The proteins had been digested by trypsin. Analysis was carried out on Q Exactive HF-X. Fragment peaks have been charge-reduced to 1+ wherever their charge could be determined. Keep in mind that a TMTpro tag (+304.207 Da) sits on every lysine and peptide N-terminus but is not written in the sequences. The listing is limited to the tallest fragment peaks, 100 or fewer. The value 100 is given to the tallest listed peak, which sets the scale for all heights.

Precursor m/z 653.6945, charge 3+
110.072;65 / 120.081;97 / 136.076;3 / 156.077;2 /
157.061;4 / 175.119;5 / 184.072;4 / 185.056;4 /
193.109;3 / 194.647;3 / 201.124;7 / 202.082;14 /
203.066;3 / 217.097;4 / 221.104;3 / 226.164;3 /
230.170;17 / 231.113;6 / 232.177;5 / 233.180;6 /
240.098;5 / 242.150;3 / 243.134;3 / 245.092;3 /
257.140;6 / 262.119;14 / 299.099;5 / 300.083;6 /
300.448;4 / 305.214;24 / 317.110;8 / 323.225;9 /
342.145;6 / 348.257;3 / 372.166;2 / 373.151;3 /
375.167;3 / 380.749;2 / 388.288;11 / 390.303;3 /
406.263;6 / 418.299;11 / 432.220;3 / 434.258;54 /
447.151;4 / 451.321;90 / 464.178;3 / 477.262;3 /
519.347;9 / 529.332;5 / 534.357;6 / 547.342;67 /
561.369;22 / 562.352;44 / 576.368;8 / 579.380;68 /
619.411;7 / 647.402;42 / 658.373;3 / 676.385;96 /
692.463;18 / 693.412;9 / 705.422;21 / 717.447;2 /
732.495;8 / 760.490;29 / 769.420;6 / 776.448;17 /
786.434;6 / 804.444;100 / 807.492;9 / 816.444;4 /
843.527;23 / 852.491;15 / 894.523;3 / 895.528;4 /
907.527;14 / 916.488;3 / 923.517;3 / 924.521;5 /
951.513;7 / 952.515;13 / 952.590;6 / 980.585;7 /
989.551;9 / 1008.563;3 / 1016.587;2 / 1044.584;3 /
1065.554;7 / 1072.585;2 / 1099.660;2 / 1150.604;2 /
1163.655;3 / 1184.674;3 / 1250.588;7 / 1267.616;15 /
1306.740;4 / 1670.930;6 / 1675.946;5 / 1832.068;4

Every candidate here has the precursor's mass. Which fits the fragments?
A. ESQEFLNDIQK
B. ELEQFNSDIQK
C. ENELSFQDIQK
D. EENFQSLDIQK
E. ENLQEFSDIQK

ELEQFNSDIQK, choice B.

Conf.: 99%
Annotated peaks: 120.081 -> imm F | 184.072 -> internal NS-18 | 185.056 -> internal SD-18 | 202.082 -> internal NS | 203.066 -> internal SD | 226.164 -> y1^2 | 242.150 -> internal IQ | 243.134 -> internal LE | 262.119 -> internal FN | 299.099 -> internal NSD-18 | 305.214 -> cleaved tag | 317.110 -> internal NSD | 406.263 -> a1 | 434.258 -> b1 | 451.321 -> y1 | 464.178 -> internal FNSD | 519.347 -> a2 | 529.332 -> b2-18 | 547.342 -> b2 | 561.369 -> y2-18 | 562.352 -> y2-17 | 579.380 -> y2 | 658.373 -> b3-18 | 676.385 -> b3 | 692.463 -> y3 | 776.448 -> a4 | 786.434 -> b4-18 | 804.444 -> b4 | 807.492 -> y4 | 894.523 -> y5 | 923.517 -> a5 | 951.513 -> b5 | 1008.563 -> y6 | 1065.554 -> b6 | 1250.588 -> b8-17 | 1267.616 -> b8